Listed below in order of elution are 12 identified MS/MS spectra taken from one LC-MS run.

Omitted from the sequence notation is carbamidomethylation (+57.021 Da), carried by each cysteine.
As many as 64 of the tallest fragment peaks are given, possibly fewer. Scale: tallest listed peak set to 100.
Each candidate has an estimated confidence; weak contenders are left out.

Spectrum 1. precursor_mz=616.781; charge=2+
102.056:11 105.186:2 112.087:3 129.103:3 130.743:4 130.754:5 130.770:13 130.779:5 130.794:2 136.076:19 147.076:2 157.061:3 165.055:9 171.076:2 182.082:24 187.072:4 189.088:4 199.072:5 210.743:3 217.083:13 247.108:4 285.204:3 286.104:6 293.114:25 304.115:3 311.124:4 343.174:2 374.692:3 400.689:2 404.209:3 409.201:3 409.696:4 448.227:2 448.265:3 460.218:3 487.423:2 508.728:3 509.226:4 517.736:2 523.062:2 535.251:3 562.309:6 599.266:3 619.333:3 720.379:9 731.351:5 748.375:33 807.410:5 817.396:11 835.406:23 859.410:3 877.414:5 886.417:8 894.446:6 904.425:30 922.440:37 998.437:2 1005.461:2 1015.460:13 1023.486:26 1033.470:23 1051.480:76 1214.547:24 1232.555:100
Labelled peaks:
y(1) +Y	182.082
y(2) +E	311.124
b(2) +RK	285.204
b(3) +Y	448.265
b(4) +N	562.309
b(5) +G	619.333
b(6) +E	748.375
b(6)++	374.692
b(7) +S	835.406
b(8) +S	922.440
b(9) +E	1051.480
y(2)-H2O	293.114
b(6)-NH3	731.351
b(7)-H2O	817.396
b(7)-H2O++	409.201
b(7)-NH3++	409.696
b(8)-H2O	904.425
b(9)-H2O	1033.470
b(9)-NH3++	517.736
a(6)	720.379
a(7)	807.410
a(8)	894.446
a(9)	1023.486
prec	1232.555
internal GE	187.072
internal ES-CO	189.088
internal ES-H2O	199.072
internal ES	217.083
internal ESS-H2O	286.104
internal ESS	304.115
imm E	102.056
imm R-NH3	112.087
imm Y	136.076
First choice: RKYNGESSEY
Estimated confidence: 0.99
Mods: none; Elemental formula: C52H77N15O20; Calculated monoisotopic mass: 1231.5469 Da; Share of listed intensity explained: 79%; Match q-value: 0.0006

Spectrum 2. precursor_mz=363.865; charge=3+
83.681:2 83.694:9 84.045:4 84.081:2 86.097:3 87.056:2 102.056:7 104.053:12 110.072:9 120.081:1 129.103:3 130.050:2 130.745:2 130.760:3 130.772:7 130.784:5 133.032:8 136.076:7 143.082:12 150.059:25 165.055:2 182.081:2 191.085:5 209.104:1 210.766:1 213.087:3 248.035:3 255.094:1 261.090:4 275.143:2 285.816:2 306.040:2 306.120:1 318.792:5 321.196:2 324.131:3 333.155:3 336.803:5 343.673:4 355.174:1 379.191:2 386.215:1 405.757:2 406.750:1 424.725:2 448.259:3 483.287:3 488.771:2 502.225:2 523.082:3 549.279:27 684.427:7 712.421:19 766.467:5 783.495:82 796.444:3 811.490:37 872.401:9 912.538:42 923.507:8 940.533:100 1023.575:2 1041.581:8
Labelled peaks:
y(1) +M	150.059
b(5)++	321.196
b(6) +A	712.421
b(7) +V	811.490
b(8) +E	940.533
y(2)-H2O	261.090
b(8)-NH3	923.507
a(6)	684.427
a(7)	783.495
a(8)	912.538
imm E-H2O	84.045
imm K-NH3	84.081
imm E	102.056
imm M	104.053
First choice: RKAREAVEM
Estimated confidence: 0.98
Mods: none; Elemental formula: C44H80N16O14S; Calculated monoisotopic mass: 1088.5761 Da; Share of listed intensity explained: 64%; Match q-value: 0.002

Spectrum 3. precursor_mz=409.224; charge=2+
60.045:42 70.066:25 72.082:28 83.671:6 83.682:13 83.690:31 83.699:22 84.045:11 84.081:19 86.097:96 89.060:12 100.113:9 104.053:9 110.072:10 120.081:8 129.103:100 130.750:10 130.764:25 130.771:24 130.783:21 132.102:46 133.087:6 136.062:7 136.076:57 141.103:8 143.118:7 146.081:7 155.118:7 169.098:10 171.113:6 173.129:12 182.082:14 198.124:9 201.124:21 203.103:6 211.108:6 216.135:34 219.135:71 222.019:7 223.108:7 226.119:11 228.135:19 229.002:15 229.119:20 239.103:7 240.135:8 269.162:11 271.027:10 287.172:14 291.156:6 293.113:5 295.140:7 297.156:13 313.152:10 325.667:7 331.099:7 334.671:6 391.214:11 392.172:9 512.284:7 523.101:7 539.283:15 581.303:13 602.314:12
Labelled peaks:
y(1) +L	132.102
y(2) +S	219.135
b(2) +AP	169.098
b(3) +G	226.119
b(4) +A	297.156
b(6) +SK	512.284
y(2)-H2O	201.124
b(7)-H2O	581.303
b(7)-H2O++	291.156
b(8)-H2O++	334.671
a(2)	141.103
a(3)	198.124
a(4)	269.162
internal ASK	287.172
internal PGAS	313.152
imm S	60.045
imm P	70.066
imm K-NH3	84.081
imm L/I	86.097
First choice: APGASKSSL
Estimated confidence: 0.85
Alternative assignments: another sequence or form, 0.15
Mods: none; Elemental formula: C34H60N10O13; Calculated monoisotopic mass: 816.4341 Da; Share of listed intensity explained: 39%; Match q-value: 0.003

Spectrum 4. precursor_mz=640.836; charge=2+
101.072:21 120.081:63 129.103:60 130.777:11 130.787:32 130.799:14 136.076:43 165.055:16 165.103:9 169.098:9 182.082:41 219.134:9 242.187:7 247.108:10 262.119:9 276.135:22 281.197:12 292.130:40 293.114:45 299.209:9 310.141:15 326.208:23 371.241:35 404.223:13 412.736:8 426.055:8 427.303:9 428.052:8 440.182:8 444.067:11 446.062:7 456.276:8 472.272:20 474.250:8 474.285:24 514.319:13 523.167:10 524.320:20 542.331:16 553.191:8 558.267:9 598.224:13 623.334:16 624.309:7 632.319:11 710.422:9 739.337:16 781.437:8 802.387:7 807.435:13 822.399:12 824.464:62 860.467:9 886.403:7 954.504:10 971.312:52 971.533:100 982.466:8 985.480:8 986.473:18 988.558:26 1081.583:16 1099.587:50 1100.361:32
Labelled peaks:
y(1) +Y	182.082
y(2) +Q	310.141
y(6)	739.337
y(8) +KD	982.466
b(3) +GKL	299.209
b(4) +K	427.303
b(5) +D	542.331
b(7) +PA	710.422
b(8) +N	824.464
b(8)++	412.736
b(9) +F	971.533
b(10) +Q	1099.587
y(2)-H2O	292.130
y(2)-NH3	293.114
y(3)-NH3	440.182
b(2)-NH3	169.098
b(3)-H2O	281.197
b(5)-H2O	524.320
b(8)-NH3	807.435
b(8)-NH3++	404.223
b(9)-NH3	954.504
b(10)-H2O	1081.583
prec-NH3++	632.319
internal KL	242.187
internal NF	262.119
internal FQ	276.135
internal PANFQ	558.267
imm Q	101.072
imm F	120.081
imm Y	136.076
First choice: GKLKDPANFQY
Estimated confidence: 0.99
Mods: none; Elemental formula: C59H89N15O17; Calculated monoisotopic mass: 1279.6561 Da; Share of listed intensity explained: 56%; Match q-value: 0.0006

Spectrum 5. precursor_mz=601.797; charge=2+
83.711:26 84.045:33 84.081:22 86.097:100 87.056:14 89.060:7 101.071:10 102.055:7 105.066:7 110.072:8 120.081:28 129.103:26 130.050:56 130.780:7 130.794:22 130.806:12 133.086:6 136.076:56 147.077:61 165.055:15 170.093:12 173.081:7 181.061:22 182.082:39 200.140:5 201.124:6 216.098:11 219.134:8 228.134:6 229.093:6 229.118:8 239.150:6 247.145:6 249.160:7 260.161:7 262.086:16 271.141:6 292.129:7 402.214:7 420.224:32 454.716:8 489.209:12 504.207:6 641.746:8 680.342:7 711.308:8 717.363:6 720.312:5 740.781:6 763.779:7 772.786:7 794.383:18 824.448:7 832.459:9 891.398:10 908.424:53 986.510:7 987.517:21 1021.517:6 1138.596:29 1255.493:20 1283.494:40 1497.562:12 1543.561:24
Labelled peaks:
y(1) +Y	182.082
b(3) +KQY	420.224
b(5) +PY	680.342
b(6) +N	794.383
b(7) +N	908.424
b(7)++	454.716
b(8) +L	1021.517
b(2)-H2O	239.150
b(3)-H2O	402.214
b(7)-NH3	891.398
internal PYNN	489.209
imm Q-NH3	84.045
imm K-NH3	84.081
imm L/I	86.097
imm N	87.056
imm Q	101.071
imm Y	136.076
First choice: KQYPYNNLY
Estimated confidence: 0.99
Mods: none; Elemental formula: C57H79N13O16; Calculated monoisotopic mass: 1201.5768 Da; Share of listed intensity explained: 40%; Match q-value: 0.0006

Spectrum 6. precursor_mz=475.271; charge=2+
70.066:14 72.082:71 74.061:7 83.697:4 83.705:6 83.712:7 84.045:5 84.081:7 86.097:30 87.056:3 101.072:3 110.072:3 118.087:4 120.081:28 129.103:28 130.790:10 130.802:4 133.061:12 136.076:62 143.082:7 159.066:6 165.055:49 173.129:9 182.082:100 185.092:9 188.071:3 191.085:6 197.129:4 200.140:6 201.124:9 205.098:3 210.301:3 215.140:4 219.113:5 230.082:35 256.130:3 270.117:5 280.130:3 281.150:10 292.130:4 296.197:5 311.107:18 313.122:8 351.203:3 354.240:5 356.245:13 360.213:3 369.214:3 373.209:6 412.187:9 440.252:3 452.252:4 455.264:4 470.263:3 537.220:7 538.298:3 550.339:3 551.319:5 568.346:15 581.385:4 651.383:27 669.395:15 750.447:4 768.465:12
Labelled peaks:
y(1) +Y	182.082
y(2) +V	281.150
b(2) +AK	200.140
b(5) +GPT	455.264
b(6) +L	568.346
b(7) +T	669.395
b(8) +V	768.465
b(6)-H2O	550.339
b(6)-NH3	551.319
b(7)-H2O	651.383
b(8)-H2O	750.447
internal TV-CO	173.129
internal TL-H2O	197.129
internal TV	201.124
internal TL	215.140
internal GPT	256.130
internal GPTL	369.214
imm P	70.066
imm V	72.082
imm T	74.061
imm K-NH3	84.081
imm L/I	86.097
imm Y	136.076
First choice: AKGPTLTVY
Estimated confidence: 0.99
Mods: none; Elemental formula: C44H72N10O13; Calculated monoisotopic mass: 948.5280 Da; Share of listed intensity explained: 55%; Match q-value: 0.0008

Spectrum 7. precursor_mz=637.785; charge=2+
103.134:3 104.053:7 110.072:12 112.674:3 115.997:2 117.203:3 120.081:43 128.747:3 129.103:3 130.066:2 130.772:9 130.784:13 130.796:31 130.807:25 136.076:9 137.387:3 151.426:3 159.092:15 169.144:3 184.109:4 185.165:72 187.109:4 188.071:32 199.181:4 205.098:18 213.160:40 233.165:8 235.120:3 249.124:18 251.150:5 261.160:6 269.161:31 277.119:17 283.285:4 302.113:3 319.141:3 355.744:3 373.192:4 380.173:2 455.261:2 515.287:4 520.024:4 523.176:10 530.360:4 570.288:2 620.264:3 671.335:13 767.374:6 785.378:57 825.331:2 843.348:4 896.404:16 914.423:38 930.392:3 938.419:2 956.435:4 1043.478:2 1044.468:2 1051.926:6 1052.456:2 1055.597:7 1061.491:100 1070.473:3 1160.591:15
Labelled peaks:
y(1) +W	205.098
y(2) +N	319.141
b(2) +HP	235.120
b(7)	843.348
b(8) +L	956.435
b(9) +N	1070.473
y(2)-NH3	302.113
b(3)-H2O	380.173
b(7)-H2O	825.331
b(8)-H2O	938.419
b(9)-H2O	1052.456
imm M	104.053
imm H	110.072
imm Y	136.076
imm W	159.092
First choice: HPYQMEGLNW
Estimated confidence: 0.90
Mods: none; Elemental formula: C58H79N15O16S; Calculated monoisotopic mass: 1273.5550 Da; Share of listed intensity explained: 11%; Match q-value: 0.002
Probably mixed in: VLFENTDSVHL (2+), giving b(2) 213.160, y(2) 269.161, y(4) 455.261, y(5) 570.288, y(6) 671.335, y(7) 785.378, y(8) 914.423, y(9) 1061.491

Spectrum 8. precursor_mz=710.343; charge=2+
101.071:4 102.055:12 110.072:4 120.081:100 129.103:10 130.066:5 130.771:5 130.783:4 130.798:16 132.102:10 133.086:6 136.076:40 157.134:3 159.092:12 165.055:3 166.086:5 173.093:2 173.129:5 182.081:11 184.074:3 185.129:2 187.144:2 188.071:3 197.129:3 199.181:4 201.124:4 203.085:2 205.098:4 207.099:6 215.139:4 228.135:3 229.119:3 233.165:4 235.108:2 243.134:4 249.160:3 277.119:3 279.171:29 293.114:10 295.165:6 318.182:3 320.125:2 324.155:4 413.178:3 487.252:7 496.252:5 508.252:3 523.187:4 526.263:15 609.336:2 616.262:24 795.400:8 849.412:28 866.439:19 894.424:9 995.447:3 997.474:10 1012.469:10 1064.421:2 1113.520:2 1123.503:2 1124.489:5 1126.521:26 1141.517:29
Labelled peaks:
y(1) +L	132.102
y(2) +F	279.171
y(7)	894.424
b(5)	526.263
b(8) +PPE	849.412
b(9) +Y	1012.469
b(10) +E	1141.517
b(5)-H2O	508.252
b(9)-NH3	995.447
b(10)-H2O	1123.503
b(10)-NH3	1124.489
a(10)	1113.520
internal EF	277.119
internal EY	293.114
internal PPE	324.155
internal PNSN	413.178
internal PPEYE	616.262
imm E	102.055
imm F	120.081
imm Y	136.076
First choice: IPNSNPPEYEFL
Estimated confidence: 0.90
Mods: none; Elemental formula: C66H94N14O21; Calculated monoisotopic mass: 1418.6718 Da; Share of listed intensity explained: 58%; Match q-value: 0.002

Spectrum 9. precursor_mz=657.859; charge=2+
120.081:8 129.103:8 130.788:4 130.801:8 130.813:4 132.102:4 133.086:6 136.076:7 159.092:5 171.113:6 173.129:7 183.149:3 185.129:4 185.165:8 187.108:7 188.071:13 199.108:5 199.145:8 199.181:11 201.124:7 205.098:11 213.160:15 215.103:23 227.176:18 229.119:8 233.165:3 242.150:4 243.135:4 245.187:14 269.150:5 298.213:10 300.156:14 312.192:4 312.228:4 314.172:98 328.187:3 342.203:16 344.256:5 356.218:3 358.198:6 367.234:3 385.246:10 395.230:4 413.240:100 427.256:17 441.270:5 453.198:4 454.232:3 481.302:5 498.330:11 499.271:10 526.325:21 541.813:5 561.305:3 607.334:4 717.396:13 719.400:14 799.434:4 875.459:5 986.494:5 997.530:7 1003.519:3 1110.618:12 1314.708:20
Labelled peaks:
y(1) +W	205.098
y(4) +KDL	561.305
y(7) +NSL	875.459
y(8) +Q	1003.519
y(10)++ +PI	607.334
b(2) +TP	199.108
b(3) +I	312.192
b(9)	997.530
b(9)++	499.271
b(10) +L	1110.618
y(8)-NH3	986.494
a(2)	171.113
prec	1314.708
imm W	159.092
First choice: TPIQNSLKDLW
Estimated confidence: 0.90
Mods: none; Elemental formula: C60H95N15O18; Calculated monoisotopic mass: 1313.6980 Da; Share of listed intensity explained: 15%; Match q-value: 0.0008

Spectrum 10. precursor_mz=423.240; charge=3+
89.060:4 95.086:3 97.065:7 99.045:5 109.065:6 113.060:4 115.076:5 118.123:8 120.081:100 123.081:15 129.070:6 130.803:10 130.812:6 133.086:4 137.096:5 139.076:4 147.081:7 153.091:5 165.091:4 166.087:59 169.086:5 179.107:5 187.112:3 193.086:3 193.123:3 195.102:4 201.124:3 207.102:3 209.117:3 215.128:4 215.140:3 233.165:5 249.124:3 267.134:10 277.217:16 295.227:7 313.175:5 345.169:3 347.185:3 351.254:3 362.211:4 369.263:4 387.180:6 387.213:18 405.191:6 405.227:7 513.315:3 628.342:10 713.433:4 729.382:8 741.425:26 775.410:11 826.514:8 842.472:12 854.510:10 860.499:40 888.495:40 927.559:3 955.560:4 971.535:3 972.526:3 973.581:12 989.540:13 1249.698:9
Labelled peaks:
y(1) +F	166.087
y(2) +T	267.134
b(4)	513.315
b(5) +D	628.342
b(6) +L	741.425
b(7) +F	888.495
y(2)-H2O	249.124
y(3)-H2O	362.211
a(6)	713.433
a(7)	860.499
internal LT	215.140
imm F	120.081
First choice: RKVEDLFLTF
Estimated confidence: 0.99
Mods: none; Elemental formula: C60H94N14O16; Calculated monoisotopic mass: 1266.6972 Da; Share of listed intensity explained: 48%; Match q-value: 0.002

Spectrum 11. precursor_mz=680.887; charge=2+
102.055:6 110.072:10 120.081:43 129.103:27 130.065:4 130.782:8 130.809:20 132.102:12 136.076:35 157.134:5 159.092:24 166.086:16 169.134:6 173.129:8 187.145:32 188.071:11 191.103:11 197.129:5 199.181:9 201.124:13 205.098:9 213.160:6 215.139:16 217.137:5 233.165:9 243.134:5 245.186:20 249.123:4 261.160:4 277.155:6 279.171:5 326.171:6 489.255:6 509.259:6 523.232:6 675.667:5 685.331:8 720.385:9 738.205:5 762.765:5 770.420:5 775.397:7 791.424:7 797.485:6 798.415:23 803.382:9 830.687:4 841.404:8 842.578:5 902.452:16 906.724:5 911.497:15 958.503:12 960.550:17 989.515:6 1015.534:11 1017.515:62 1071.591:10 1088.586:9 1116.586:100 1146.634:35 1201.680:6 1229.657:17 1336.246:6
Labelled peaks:
y(1) +L	132.102
y(2) +L	245.186
y(7)	797.485
y(8) +Y	960.550
y(9) +W	1146.634
b(2) +TL	215.139
b(5) +WYR	720.385
b(6) +A	791.424
b(8) +PE	1017.515
b(8)++	509.259
b(9) +V	1116.586
b(10) +L	1229.657
b(2)-H2O	197.129
a(2)	187.145
a(8)	989.515
a(9)	1088.586
a(10)	1201.680
internal VL	213.160
internal PEV	326.171
imm E	102.055
imm Y	136.076
imm W	159.092
First choice: TLWYRAPEVLL
Estimated confidence: 0.99
Mods: none; Elemental formula: C66H101N15O16; Calculated monoisotopic mass: 1359.7551 Da; Share of listed intensity explained: 52%; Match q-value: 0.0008

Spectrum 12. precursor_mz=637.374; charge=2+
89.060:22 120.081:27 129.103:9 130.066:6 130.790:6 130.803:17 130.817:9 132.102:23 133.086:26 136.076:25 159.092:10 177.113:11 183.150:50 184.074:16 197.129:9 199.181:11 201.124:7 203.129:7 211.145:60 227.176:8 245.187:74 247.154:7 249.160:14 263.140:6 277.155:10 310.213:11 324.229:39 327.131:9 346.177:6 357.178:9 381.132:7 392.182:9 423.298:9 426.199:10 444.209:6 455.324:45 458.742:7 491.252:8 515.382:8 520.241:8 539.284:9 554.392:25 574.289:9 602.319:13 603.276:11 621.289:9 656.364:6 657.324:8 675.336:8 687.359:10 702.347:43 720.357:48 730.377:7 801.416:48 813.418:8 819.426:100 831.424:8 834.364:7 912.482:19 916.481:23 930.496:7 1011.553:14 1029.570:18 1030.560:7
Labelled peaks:
y(1) +L	132.102
y(2) +L	245.187
y(4) +PI	455.324
y(5) +V	554.392
b(2) +YL	277.155
b(3) +D	392.182
b(4) +Q	520.241
b(5) +T	621.289
b(6) +V	720.357
b(7) +V	819.426
b(8) +P	916.481
b(9) +I	1029.570
y(2)-H2O	227.176
b(5)-H2O	603.276
b(6)-H2O	702.347
b(7)-H2O	801.416
b(9)-H2O	1011.553
a(2)	249.160
internal PI-CO	183.150
internal VP	197.129
internal TV	201.124
internal PI	211.145
internal VPI	310.213
internal PIL	324.229
internal LDQ	357.178
internal VPIL	423.298
internal DQTV	444.209
imm Y	136.076
First choice: YLDQTVVPILL
Estimated confidence: 0.99
Mods: none; Elemental formula: C61H100N12O17; Calculated monoisotopic mass: 1272.7329 Da; Share of listed intensity explained: 67%; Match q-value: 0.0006

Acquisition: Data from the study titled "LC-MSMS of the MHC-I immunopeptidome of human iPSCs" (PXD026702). Origin (species): Homo sapiens. Experimental condition: strain: Fibro-iPSC; material: cells; treatment: interferon gamma; dose: 40 ng/mL; time: 72 hours; extract: MHC class I immunoprecipitation (W6/32). Keep in mind that nobody digested this sample with a protease before measuring it. Mass spectrometer used: Q Exactive HF.